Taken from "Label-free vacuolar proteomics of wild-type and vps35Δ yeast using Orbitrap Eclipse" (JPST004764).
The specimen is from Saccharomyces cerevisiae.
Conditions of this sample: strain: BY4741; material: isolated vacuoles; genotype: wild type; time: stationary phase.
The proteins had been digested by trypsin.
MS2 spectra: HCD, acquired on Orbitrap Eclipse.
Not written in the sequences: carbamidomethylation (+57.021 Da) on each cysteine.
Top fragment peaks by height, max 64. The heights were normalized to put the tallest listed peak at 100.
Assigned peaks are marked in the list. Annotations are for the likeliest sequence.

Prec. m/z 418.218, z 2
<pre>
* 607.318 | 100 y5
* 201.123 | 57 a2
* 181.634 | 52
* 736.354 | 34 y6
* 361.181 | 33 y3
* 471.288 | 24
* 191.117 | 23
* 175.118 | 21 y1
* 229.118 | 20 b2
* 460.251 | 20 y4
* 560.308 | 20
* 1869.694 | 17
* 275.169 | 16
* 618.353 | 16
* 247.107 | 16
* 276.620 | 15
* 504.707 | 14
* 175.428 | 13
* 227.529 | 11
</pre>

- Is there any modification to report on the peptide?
  No, none.

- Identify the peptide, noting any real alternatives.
  VEFVADR, almost certain